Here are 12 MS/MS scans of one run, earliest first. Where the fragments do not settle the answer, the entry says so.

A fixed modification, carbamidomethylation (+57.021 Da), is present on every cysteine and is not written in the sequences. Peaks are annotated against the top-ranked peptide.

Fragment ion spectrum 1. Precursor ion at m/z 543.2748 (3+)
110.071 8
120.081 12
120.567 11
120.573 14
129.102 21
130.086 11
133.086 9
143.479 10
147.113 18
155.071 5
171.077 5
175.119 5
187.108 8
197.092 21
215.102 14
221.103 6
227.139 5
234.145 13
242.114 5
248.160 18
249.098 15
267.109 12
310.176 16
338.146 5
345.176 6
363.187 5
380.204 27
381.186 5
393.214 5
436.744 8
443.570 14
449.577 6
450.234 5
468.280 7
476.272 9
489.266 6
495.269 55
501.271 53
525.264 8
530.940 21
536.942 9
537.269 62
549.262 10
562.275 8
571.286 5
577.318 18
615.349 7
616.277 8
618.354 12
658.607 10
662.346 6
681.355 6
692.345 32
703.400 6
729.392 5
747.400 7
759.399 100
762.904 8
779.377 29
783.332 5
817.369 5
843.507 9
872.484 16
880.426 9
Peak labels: none
Putative peptide: no reliable match
Precursor neutral mass: 1626.803 Da

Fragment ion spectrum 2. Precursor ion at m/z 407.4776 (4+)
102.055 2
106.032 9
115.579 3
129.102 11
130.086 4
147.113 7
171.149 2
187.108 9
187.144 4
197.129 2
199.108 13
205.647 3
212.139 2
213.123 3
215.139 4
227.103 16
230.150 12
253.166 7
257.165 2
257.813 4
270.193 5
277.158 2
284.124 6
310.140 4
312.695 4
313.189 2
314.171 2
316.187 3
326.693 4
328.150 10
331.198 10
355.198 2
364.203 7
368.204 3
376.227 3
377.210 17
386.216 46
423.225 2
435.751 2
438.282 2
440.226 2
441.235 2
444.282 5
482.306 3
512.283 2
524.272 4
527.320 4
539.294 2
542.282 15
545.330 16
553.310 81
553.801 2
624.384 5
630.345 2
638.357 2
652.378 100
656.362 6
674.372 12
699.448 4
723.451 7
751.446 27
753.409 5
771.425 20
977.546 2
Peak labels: none
Putative peptide: none found
Precursor neutral mass: 1625.881 Da

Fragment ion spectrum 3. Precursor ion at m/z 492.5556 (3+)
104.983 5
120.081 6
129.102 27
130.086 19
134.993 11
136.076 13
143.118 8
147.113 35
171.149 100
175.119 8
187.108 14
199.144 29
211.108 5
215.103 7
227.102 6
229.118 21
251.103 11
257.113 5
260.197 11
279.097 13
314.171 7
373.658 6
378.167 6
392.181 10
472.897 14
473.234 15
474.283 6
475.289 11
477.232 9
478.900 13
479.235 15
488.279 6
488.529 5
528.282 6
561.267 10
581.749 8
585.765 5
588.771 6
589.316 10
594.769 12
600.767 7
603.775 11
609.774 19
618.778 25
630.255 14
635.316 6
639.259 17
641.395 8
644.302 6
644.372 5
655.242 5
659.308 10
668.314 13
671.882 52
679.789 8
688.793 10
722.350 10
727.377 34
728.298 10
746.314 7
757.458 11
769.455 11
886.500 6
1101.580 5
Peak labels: none
Putative peptide: unidentified
Precursor neutral mass: 1474.645 Da

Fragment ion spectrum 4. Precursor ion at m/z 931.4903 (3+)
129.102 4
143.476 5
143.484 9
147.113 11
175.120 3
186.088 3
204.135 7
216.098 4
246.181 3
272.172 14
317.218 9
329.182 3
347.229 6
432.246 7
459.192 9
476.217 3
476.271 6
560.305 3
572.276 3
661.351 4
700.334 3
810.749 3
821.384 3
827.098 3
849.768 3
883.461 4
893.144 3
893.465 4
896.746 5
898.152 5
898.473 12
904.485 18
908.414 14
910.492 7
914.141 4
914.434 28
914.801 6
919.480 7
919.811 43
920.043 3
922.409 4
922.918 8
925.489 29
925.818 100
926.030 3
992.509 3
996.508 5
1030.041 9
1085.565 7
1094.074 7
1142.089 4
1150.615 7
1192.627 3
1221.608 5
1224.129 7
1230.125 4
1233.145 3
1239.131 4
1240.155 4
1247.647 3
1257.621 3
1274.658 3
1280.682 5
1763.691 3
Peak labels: none
Putative peptide: unknown
Precursor neutral mass: 2791.449 Da

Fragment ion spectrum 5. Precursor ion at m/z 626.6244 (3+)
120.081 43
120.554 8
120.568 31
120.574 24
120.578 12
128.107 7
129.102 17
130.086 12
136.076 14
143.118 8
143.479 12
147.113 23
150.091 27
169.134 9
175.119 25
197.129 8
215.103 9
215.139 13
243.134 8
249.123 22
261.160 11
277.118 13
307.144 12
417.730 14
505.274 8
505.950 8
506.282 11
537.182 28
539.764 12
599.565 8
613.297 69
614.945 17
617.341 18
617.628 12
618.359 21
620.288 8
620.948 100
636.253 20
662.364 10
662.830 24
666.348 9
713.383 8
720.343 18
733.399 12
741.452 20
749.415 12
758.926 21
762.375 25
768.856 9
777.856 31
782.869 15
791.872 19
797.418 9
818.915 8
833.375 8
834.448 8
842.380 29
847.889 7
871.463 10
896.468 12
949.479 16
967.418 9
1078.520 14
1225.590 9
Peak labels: none
Putative peptide: no peptide assigned
Precursor neutral mass: 1876.851 Da

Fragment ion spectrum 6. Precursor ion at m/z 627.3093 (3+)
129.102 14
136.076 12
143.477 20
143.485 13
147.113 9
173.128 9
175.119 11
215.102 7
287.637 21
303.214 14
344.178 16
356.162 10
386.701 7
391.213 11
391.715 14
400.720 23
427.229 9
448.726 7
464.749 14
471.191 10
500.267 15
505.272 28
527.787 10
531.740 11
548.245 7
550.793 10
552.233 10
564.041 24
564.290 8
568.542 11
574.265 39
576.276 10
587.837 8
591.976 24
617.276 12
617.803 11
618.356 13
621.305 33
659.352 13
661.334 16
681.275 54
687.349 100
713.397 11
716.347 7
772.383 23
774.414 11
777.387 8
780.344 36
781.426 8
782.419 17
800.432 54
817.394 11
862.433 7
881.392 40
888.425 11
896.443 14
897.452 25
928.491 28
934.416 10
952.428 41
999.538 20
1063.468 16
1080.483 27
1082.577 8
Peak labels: none
Putative peptide: none found
Precursor neutral mass: 1878.906 Da

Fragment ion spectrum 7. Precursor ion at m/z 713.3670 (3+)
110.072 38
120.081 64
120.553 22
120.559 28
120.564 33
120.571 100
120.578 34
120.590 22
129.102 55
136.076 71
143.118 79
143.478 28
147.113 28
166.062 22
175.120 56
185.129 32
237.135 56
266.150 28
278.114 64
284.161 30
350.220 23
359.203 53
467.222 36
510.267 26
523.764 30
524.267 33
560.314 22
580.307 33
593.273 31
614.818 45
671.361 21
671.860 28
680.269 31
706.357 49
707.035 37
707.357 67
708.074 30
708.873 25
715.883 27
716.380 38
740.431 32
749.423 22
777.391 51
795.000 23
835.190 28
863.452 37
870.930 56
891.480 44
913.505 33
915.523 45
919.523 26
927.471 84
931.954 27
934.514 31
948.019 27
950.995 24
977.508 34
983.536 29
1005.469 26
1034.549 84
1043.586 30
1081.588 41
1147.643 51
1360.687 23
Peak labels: none
Putative peptide: unidentified
Precursor neutral mass: 2137.079 Da

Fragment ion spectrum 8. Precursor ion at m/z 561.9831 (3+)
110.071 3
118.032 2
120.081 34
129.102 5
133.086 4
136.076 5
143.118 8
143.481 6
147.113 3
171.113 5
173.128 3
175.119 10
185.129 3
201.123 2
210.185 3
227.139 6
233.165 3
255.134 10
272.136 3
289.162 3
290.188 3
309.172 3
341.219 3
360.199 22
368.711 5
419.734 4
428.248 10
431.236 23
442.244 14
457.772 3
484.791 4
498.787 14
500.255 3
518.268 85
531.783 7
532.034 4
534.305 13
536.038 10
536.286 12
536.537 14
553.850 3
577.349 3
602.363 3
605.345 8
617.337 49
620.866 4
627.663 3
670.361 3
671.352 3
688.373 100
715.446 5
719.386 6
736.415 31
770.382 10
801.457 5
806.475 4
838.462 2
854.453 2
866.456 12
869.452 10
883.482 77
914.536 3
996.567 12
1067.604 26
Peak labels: none
Putative peptide: no reliable match
Precursor neutral mass: 1682.927 Da

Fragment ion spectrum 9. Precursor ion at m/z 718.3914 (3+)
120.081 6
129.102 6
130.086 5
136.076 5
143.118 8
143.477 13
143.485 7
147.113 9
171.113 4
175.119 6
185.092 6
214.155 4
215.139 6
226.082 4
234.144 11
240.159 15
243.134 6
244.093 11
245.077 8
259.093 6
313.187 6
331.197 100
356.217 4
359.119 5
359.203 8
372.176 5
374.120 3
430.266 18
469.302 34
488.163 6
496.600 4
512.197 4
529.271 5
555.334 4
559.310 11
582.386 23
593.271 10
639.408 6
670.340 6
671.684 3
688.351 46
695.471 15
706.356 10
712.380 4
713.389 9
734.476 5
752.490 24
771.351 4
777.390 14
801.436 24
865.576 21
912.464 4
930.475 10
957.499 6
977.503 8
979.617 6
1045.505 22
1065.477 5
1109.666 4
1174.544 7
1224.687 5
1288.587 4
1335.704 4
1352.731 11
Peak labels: none
Putative peptide: not identified
Precursor neutral mass: 2152.152 Da

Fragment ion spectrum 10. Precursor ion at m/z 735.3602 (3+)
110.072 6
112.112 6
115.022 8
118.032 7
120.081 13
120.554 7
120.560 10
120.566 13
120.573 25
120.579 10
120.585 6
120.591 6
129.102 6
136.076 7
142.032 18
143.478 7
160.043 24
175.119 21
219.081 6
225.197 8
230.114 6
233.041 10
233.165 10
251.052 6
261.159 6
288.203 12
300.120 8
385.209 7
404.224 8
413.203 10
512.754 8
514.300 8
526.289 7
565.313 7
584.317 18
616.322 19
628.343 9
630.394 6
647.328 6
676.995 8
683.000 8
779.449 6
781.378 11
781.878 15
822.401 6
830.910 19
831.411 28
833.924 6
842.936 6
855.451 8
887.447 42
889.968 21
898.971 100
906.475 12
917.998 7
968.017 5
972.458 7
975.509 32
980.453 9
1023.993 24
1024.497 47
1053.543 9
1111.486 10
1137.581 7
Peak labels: none
Putative peptide: not identified
Precursor neutral mass: 2203.059 Da

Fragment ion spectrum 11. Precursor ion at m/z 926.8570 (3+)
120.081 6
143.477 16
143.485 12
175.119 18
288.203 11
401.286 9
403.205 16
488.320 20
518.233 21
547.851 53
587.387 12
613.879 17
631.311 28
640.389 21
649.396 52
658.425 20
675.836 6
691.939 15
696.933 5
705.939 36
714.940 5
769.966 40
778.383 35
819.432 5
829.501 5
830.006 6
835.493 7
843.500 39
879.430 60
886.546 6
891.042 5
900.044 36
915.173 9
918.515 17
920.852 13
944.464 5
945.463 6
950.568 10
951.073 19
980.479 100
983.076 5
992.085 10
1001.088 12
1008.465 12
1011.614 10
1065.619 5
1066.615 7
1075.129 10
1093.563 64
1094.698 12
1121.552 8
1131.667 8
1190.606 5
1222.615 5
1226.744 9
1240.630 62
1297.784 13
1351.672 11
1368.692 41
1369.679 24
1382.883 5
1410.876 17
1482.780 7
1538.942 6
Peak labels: none
Putative peptide: no peptide assigned
Precursor neutral mass: 2777.549 Da

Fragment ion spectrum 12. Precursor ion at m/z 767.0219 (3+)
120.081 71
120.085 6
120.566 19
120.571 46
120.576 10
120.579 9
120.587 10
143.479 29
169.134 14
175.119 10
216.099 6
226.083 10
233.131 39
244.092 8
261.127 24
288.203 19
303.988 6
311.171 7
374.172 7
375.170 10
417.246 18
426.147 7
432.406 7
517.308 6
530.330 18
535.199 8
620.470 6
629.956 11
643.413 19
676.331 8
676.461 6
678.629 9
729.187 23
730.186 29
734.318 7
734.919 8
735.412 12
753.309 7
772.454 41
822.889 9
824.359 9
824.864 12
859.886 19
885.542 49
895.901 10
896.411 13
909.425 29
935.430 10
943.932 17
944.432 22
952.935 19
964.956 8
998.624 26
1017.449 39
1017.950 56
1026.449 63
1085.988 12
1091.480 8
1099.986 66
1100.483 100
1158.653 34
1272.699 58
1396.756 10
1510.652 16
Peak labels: none
Putative peptide: no confident match
Precursor neutral mass: 2298.044 Da

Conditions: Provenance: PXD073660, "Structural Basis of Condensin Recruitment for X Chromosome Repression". The sample under study is from Caenorhabditis elegans. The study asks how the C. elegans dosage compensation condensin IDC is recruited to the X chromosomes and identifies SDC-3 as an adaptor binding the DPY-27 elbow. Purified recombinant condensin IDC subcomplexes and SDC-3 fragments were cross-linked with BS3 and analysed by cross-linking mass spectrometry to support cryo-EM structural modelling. The peptides come from proteins digested with trypsin. The measurements were made on Orbitrap Ascend.